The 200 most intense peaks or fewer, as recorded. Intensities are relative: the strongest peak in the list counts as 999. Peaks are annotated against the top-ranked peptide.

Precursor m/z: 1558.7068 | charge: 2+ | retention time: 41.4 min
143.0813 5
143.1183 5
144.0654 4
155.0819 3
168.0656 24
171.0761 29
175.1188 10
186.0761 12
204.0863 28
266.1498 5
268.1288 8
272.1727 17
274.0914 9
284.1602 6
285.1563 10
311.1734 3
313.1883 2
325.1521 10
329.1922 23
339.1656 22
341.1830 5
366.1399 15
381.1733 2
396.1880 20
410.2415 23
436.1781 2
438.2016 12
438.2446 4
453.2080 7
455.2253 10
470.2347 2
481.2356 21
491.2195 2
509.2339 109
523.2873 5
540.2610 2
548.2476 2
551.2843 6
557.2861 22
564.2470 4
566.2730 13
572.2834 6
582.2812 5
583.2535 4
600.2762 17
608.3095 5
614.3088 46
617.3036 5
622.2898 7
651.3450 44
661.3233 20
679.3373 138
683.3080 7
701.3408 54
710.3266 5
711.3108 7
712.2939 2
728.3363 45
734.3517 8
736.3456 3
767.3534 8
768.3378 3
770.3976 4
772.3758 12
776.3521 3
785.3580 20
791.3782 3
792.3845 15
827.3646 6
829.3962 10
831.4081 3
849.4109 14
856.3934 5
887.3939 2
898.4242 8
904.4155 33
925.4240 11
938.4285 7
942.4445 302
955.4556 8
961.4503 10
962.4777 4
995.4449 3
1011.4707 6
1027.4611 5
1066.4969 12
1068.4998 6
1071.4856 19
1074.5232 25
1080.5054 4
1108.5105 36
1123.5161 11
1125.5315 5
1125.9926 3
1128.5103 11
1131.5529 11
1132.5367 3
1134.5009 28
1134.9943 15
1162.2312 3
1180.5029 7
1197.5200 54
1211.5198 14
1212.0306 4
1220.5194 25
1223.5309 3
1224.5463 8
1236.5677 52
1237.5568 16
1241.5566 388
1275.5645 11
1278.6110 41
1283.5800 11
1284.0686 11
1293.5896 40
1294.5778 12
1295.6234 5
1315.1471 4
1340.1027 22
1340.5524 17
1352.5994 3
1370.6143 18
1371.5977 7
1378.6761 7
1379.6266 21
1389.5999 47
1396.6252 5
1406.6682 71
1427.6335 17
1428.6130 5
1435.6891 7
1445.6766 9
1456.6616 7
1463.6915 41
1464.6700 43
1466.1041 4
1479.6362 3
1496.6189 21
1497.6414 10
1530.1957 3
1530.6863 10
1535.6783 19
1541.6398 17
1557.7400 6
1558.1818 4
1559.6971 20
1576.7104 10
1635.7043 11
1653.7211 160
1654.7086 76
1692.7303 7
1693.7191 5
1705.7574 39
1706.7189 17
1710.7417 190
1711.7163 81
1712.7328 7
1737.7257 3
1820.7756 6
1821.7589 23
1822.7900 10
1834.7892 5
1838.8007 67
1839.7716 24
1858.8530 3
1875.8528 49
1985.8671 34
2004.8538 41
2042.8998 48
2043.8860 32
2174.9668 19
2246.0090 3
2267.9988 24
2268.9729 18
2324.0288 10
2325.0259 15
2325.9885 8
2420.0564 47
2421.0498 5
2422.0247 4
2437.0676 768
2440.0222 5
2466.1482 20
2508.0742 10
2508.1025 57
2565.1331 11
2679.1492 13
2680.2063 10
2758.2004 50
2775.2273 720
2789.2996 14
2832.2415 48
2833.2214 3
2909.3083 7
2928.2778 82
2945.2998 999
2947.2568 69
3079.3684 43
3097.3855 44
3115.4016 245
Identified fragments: 175.1188 -> y(1) +R | 272.1727 -> y(2) +P | 329.1922 -> y(3) +G | 557.2861 -> y(5) +PM | 614.3088 -> y(6) +G | 701.3408 -> y(7) +S | 772.3758 -> y(8) +A | 829.3962 -> y(9) +G | 942.4445 -> y(10) +P[Oxidation] | 1071.4856 -> y(11) +E | 1128.5103 -> y(12) +G | 1241.5566 -> y(13) +P[Oxidation] | 1370.6143 -> y(14) +E | 1427.6335 -> y(15) +G | 1653.7211 -> y(17) +P[Oxidation]P[Oxidation] | 827.3646 -> y(17)^2 | 1710.7417 -> y(18) +G | 1838.8007 -> y(19) +Q | 1985.8671 -> y(20) +F | 2042.8998 -> y(21) +G | 2267.9988 -> y(23) +PQ | 1134.5009 -> y(23)^2 | 1283.5800 -> y(27)^2 | 2679.1492 -> y(28) +P[Oxidation] | 1340.1027 -> y(28)^2 | 1530.1957 -> y(32)^2 | 284.1602 -> b(3) +GLP[Oxidation] | 341.1830 -> b(4) +G | 551.2843 -> b(6) +PP[Oxidation] | 608.3095 -> b(7) +G | 679.3373 -> b(8) +A | 792.3845 -> b(9) +P[Oxidation] | 849.4109 -> b(10) +G | 1074.5232 -> b(12) +PQ | 1131.5529 -> b(13) +G | 1278.6110 -> b(14) +F | 1406.6682 -> b(15) +Q | 1463.6915 -> b(16) +G | 1875.8528 -> b(20) | 2174.9668 -> b(23) +P[Oxidation]GE | 540.2610 -> y(5)-NH3 | 925.4240 -> y(10)-NH3 | 1224.5463 -> y(13)-NH3 | 1352.5994 -> y(14)-H2O | 1635.7043 -> y(17)-H2O | 1692.7303 -> y(18)-H2O | 1820.7756 -> y(19)-H2O | 1821.7589 -> y(19)-NH3 | 1125.9926 -> y(23)-NH3^2 | 2420.0564 -> y(25)-H2O | 2758.2004 -> y(29)-H2O | 1379.6266 -> y(29)-H2O^2 | 2928.2778 -> y(31)-H2O | 266.1498 -> b(3)-H2O | 661.3233 -> b(8)-H2O | 831.4081 -> b(10)-H2O | 1445.6766 -> b(16)-H2O | 143.1183 -> a(2) | 313.1883 -> a(4) | 523.2873 -> a(6) | 651.3450 -> a(8) | 1378.6761 -> a(15) | 1435.6891 -> a(16) | 268.1288 -> int. P[Oxidation]GP | 325.1521 -> int. GPP[Oxidation]G | 339.1656 -> int. PP[Oxidation]GA | 396.1880 -> int. P[Oxidation]GPQ | 438.2016 -> int. P[Oxidation]GPP[Oxidation]G | 453.2080 -> int. P[Oxidation]GPQG | 509.2339 -> int. P[Oxidation]GPP[Oxidation]GA | 600.2762 -> int. P[Oxidation]GPQGF | 1134.9943 -> y(23)^2 13C | 1530.6863 -> y(32)^2 13C | 2043.8860 -> y(21) 13C | 2421.0498 -> y(25)-H2O 13C
Top hit: GLP[Oxidation]GPP[Oxidation]GAP[Oxidation]GPQGFQGP[Oxidation]P[Oxidation]GEP[Oxidation]GEP[Oxidation]GASGPMGPR (likely, 75%)
Neutral mass: 3115.399 Da

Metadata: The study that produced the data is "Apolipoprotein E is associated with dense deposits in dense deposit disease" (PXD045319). Taxon: Homo sapiens. For digestion, trypsin was used.